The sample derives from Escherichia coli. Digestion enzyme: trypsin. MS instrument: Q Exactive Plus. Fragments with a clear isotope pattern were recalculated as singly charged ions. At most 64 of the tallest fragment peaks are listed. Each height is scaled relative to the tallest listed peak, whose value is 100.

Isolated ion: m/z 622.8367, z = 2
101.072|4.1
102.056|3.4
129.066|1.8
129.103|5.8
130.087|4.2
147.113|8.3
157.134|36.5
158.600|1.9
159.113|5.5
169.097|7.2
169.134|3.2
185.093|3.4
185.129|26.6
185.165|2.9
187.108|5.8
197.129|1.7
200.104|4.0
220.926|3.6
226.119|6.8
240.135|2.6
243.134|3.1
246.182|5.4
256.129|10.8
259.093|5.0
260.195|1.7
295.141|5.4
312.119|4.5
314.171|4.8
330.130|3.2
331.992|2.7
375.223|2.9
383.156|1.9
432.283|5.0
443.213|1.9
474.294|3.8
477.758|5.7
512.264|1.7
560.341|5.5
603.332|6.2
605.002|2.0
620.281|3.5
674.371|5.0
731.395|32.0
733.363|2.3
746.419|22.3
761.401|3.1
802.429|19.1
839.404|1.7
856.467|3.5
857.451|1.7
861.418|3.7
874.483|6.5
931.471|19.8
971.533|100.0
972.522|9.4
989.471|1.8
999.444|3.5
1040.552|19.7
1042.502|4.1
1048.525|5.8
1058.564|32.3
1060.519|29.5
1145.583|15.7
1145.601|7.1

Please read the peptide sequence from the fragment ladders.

The precursor is at m/z 622.8367, its charge is 2+, and its neutral mass is 1243.659 Da.

For the y series, read from the C-terminus and start from water plus a proton (19.018):
y1 147.113: +128.095 = K
y2 260.195: +113.082 = L/I
y4 432.283: +172.088 = a gap (could be A + T, in either order)
y5 560.341: +128.058 = Q
y6 746.419: +186.078 = W
y7 874.483: +128.064 = Q
y8 971.533: +97.050 = P
y9 1058.564: +87.031 = S
y10 1145.601: +87.037 = S
End of the y ladder to MH+: 99.07 = V

That gives VSSPQWQ[gap 172.088]LK; these steps do not settle the rest. Mass does not tell L from I, so L stands for either.

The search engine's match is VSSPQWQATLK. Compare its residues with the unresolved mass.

172.088: AT, 172.085 by calculation
The whole peptide comes to 1243.656 Da, against 1243.659 measured.

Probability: 0.99
Fragment annotation:
147.113 y1
260.195 y2
432.283 y4
560.341 y5
746.419 y6
874.483 y7
971.533 y8
1058.564 y9
1145.601 y10
187.108 b2
129.103 y1-H2O
130.087 y1-NH3
856.467 y7-H2O
857.451 y7-NH3
477.758 y8-NH3^2
1040.552 y9-H2O
169.097 b2-H2O
256.129 b3-H2O
159.113 a2
185.093 int SP
200.104 int QA
226.119 int PQ
101.072 Q immonium